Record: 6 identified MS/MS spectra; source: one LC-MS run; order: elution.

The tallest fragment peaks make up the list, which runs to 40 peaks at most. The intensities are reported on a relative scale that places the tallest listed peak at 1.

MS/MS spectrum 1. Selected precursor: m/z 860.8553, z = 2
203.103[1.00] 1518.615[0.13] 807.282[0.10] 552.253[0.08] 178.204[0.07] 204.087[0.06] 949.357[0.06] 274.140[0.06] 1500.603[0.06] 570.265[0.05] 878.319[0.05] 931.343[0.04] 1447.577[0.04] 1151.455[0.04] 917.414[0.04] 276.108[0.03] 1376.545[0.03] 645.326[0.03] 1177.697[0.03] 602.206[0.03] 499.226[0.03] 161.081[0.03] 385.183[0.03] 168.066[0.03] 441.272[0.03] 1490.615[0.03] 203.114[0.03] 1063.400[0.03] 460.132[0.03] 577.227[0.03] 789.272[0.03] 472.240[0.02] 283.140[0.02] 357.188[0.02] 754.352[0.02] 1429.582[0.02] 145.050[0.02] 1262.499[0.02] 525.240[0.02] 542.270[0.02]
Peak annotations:
y2: 203.10
y3: 274.14
GGAP internal: 283.14
a6: 357.19
b6: 385.18
b8: 499.23
a9: 542.27
b9-H2O: 552.25
b9: 570.27
PSYGGD internal: 577.23
b11: 754.35
b12: 917.41
y10-H2O: 949.36
y12: 1151.46
b17: 1376.55
b18-H2O: 1429.58
b18: 1447.58
a19: 1490.62
b19-H2O: 1500.60
b19: 1518.62
Leading candidate: GAGGAAGGAPSYGGDDDAAPS 90%

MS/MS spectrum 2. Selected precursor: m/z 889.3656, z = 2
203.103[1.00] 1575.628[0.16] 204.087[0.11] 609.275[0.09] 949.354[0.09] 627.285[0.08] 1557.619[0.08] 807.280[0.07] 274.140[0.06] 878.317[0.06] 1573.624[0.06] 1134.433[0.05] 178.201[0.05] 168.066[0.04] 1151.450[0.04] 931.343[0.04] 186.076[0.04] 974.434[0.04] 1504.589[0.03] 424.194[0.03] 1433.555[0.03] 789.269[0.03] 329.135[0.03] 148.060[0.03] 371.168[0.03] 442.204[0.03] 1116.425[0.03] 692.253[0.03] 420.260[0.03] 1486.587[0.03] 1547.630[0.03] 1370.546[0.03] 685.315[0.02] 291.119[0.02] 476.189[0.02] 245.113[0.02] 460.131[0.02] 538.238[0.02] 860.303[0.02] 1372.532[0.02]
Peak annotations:
y2: 203.10
y3: 274.14
b6: 371.17
b7-H2O: 424.19
b7: 442.20
b9-H2O: 538.24
b10-H2O: 609.28
b10: 627.29
y10-H2O: 949.35
b13: 974.43
y12: 1151.45
b18: 1433.56
b19-H2O: 1486.59
b19: 1504.59
a20: 1547.63
b20-H2O: 1557.62
b20: 1575.63
Leading candidate: GGAGGAAGGAPSYGGDDDAAPS 90%

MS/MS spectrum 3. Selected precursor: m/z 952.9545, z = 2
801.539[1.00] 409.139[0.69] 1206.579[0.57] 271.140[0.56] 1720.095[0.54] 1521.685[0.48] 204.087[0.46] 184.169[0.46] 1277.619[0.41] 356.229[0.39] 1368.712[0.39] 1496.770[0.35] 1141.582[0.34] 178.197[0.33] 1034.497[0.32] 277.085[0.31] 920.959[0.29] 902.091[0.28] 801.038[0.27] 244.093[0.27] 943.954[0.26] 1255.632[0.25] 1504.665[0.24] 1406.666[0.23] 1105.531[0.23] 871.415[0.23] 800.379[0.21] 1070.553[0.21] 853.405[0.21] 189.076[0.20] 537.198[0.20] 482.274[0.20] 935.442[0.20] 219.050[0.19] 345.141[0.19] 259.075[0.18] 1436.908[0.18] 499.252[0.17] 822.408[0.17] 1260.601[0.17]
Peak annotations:
y2-H2O: 244.09
M(ox)E-H2O internal: 259.08
b3: 271.14
M(ox)E internal: 277.09
y3-CH4SO: 345.14
y3: 409.14
b5: 499.25
y4: 537.20
b8: 800.38
b16(2+): 822.41
b9-H2O: 853.41
b9: 871.42
precursor-CH4SO(2+): 920.96
precursor-H2O(2+): 943.95
y9: 1034.50
b11: 1070.55
y10: 1105.53
b12: 1141.58
y11: 1206.58
b13: 1255.63
y12-NH3: 1260.60
y12: 1277.62
b14: 1368.71
y13: 1406.67
b15: 1496.77
y14-NH3: 1504.67
y14: 1521.69
Leading candidate: VGNIDEATAKAANLQM(ox)EN 99%

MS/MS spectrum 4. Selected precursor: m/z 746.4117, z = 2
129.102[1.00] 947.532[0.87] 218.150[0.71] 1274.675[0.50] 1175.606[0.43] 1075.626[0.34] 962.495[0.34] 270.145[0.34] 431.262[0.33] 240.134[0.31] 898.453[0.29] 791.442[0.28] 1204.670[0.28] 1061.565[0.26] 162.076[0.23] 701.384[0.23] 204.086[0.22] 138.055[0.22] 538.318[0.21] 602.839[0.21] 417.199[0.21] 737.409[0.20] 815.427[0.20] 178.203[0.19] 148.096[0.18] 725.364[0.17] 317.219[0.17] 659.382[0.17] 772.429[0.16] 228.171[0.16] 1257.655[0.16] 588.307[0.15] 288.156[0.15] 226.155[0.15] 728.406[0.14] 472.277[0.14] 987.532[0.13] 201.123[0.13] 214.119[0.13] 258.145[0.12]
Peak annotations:
y2-NH3: 201.12
VN internal: 214.12
y2: 218.15
VK internal: 228.17
EK-H2O internal: 240.13
EK internal: 258.15
b3-H2O: 270.15
b3: 288.16
y3: 317.22
b4: 417.20
y4: 431.26
y10(2+): 538.32
b11(2+): 588.31
y11(2+): 602.84
y12(2+): 659.38
b7: 701.38
precursor-H2O(2+): 737.41
y7: 791.44
b8: 815.43
y9: 947.53
b9: 962.50
b10: 1061.57
y10: 1075.63
b11: 1175.61
y11: 1204.67
b12-NH3: 1257.66
b12: 1274.68
Leading candidate: SSIEKGVNFVNVKA 99%

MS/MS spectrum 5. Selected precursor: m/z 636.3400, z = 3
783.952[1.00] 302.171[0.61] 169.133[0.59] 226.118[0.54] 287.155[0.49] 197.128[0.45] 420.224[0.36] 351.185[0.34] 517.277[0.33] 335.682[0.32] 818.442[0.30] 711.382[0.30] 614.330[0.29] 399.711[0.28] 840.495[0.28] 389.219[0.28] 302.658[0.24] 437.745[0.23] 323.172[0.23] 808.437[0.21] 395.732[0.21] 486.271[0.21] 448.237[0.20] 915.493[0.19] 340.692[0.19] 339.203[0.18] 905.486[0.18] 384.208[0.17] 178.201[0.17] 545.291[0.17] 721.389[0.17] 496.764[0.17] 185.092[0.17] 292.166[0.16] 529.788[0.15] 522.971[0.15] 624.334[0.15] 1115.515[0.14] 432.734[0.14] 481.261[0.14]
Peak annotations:
b3: 226.12
y3: 302.17
y6: 624.33
y7: 721.39
y8: 818.44
y9: 915.49
Leading candidate: GAPSPPPPPPPPPPPPQPVS 90%

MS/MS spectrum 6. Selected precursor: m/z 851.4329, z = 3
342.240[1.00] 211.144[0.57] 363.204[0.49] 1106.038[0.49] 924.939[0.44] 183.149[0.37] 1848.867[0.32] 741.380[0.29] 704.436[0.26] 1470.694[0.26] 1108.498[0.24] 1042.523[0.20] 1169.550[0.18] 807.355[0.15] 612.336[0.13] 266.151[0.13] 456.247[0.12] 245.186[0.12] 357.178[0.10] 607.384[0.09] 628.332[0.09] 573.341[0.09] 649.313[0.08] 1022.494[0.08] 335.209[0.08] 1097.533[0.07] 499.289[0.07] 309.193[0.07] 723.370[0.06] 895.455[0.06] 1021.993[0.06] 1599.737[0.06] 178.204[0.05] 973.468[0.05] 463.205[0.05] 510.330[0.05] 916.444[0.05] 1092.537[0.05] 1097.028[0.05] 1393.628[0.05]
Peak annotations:
PL-CO internal: 183.15
PL internal: 211.14
y2: 245.19
PPA internal: 266.15
y3: 342.24
b3: 357.18
PPPA internal: 363.20
b4: 456.25
y5: 510.33
PPPAPL internal: 573.34
y6: 607.38
b6: 612.34
y7: 704.44
b7-H2O: 723.37
b7: 741.38
b9: 895.46
b17(2+): 924.94
b18(2+): 973.47
b19(2+): 1021.99
b19(2+) iso1: 1022.49
b10: 1042.52
b21-H2O(2+): 1097.03
b21-NH3(2+): 1097.53
b21(2+): 1106.04
b17: 1848.87
Leading candidate: (ac)-AKDVGVEPGFPSKDYTDPPPAPLI 90%

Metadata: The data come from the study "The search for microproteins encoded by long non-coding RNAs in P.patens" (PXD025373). The sample under study is from Physcomitrium patens. Peptidomic mass spectrometry of the moss Physcomitrella patens was used to validate translation of small open reading frames predicted in long non-coding RNAs. Sample conditions: material: gametophore; extract: endogenous peptides. The peptides under study were measured in the absence of a protease digestion step. Instrument used: Q Exactive HF. Fragmentation used: HCD.